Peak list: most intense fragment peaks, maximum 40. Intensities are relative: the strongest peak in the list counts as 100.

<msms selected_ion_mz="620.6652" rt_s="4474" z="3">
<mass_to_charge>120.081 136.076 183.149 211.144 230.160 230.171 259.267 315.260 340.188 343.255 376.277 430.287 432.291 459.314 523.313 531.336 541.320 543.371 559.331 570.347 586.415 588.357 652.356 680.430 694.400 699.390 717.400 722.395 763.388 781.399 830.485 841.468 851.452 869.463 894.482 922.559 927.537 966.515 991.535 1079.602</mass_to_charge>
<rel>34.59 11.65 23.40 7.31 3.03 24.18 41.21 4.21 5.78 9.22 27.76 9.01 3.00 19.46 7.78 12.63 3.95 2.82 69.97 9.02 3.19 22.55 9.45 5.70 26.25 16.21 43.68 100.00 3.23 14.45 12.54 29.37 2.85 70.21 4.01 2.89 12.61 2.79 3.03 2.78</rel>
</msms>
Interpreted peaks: 376.28 [y1] | 523.31 [y2] | 652.36 [y3] | 781.40 [y4] | 894.48 [y5] | 991.54 [y6] | 343.26 [b1] | 430.29 [b2] | 559.33 [b3] | 722.40 [b4] | 869.46 [b5] | 966.52 [b6] | 1079.60 [b7] | 459.31 [y2-CH4SO] | 588.36 [y3-CH4SO] | 717.40 [y4-CH4SO] | 763.39 [y4-H2O] | 830.49 [y5-CH4SO] | 927.54 [y6-CH4SO] | 541.32 [b3-H2O] | 851.45 [b5-H2O] | 315.26 [a1] | 531.34 [a3] | 694.40 [a4] | 841.47 [a5] | 183.15 [internal-PI-CO] | 211.14 [internal-PI] | 340.19 [internal-PIE] | 120.08 [imm(F)] | 136.08 [imm(Y)] | 230.17 [cleaved tag]
Top hit: [+229.1629]-LSEYFPIEEM[+15.9949]K[+229.1629]
Conf.: 0.99
PTMs: a TMT 6/10/11-plex tag on the N-terminus, oxidation on M10 and a TMT 6/10/11-plex tag on K11
Calculated mass: 1858.9792 Da
Precursor error: -2.9 ppm
Share of listed intensity explained: 88%
Species: Bacillus subtilis
Order not fixed by the main ion series: none

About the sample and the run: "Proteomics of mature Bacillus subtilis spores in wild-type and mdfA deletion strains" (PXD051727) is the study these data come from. The analysed material came from Bacillus subtilis PY79. Recorded for this sample: strain: PY79; material: mature spores; extract: high pH reversed-phase peptide fraction; fraction: 4. For digestion, trypsin was used. The instrument used was Orbitrap Fusion.